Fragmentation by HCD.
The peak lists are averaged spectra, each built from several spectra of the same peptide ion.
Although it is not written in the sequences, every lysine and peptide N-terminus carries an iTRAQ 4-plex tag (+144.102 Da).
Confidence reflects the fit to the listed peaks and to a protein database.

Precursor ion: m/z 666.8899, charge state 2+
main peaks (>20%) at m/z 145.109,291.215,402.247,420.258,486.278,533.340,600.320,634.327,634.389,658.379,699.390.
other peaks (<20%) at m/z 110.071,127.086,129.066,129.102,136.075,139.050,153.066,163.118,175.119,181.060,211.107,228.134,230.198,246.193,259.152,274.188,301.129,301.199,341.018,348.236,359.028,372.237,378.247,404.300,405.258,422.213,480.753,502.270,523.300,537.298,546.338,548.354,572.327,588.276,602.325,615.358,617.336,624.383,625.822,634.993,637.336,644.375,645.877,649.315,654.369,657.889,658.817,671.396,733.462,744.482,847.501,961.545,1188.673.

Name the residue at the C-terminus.
K, lysine.

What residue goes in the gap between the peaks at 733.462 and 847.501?
The difference is 114.039, which corresponds to asparagine (N), residue mass 114.043.

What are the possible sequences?
NLNNVTLEK
Match confidence: confident

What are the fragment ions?
291.215,y1
420.258,y2
533.340,y3
634.389,y4
733.462,y5
847.501,y6
961.545,y7
259.152,b1
372.237,b2
486.278,b3
600.320,b4
699.390,b5
274.188,y1-NH3
402.247,y2-H2O
572.327,a4
671.396,a5
657.889,precursor-H2O(2+)
658.379,precursor-NH3(2+)
228.134,int(LN)
145.109,cleaved tag

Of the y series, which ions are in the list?
y1, y2, y3, y4, y5, y6 and y7.

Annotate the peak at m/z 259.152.
The peak at m/z 259.152 is assigned to b1, which represents the first residue (N), charge 1+.

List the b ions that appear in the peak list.
b1, b2, b3, b4 and b5.